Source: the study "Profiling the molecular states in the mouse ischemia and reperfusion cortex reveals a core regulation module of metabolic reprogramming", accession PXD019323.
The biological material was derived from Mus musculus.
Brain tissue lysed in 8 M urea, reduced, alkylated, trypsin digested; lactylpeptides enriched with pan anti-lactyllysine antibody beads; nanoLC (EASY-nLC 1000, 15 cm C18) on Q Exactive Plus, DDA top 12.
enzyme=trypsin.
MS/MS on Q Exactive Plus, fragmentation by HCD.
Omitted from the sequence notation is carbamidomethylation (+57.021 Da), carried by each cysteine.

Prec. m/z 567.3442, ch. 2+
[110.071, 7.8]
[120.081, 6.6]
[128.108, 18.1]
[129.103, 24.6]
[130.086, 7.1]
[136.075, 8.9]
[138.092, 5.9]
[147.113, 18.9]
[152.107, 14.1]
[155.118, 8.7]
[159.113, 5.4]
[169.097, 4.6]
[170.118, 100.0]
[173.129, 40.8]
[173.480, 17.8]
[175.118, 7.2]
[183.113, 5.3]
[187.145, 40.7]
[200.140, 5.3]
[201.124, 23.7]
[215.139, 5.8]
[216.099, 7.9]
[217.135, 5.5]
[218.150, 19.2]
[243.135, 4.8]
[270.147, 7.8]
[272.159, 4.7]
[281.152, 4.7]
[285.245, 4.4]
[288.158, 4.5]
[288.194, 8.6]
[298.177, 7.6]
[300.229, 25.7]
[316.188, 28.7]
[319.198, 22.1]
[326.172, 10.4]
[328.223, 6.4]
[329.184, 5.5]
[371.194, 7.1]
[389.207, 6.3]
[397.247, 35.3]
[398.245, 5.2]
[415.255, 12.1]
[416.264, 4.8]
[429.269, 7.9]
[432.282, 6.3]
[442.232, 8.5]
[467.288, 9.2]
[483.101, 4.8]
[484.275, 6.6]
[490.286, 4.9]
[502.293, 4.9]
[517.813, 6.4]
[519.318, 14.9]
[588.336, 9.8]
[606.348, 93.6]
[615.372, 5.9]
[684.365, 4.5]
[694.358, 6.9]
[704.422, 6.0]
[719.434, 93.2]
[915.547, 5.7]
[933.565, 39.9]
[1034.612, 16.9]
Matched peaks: y1 +K = 147.11, y2 +A = 218.15, y3 +T = 319.20, y4 +L = 432.28, y5 +S = 519.32, y6 +S = 606.35, y7 +I = 719.43, y8 +K[hydroxyisobutyryl] = 933.57, y8^2 = 467.29, y9 +T = 1034.61, y9^2 = 517.81, b2 +VT = 201.12, b3 +K[hydroxyisobutyryl] = 415.26, b5 +IS = 615.37, y1-H2O = 129.10, y1-NH3 = 130.09, y2-H2O = 200.14, y5-NH3 = 502.29, y6-H2O = 588.34, y8-H2O = 915.55, b2-H2O = 183.11, b3-H2O = 397.25, a2 = 173.13, int LT-CO = 187.15, int LT = 215.14, int ISS-H2O = 270.15, int ISS = 288.16, int TK[hydroxyisobutyryl]-CO = 288.19, int TK[hydroxyisobutyryl]-H2O = 298.18, int K[hydroxyisobutyryl]I-CO = 300.23, int TK[hydroxyisobutyryl] = 316.19, int K[hydroxyisobutyryl]I = 328.22, int SSLT = 389.21, int TK[hydroxyisobutyryl]I = 429.27
Candidates, best first:
  VTK[hydroxyisobutyryl]ISSLTAK 90%
Theoretical neutral mass: 1132.6703 Da; Bonds covered: 9 of 9; From protein: DmX-like protein 2 (Dmxl2, Q8BPN8); Location: 1910-1919; Precursor neutral mass: 1132.674 Da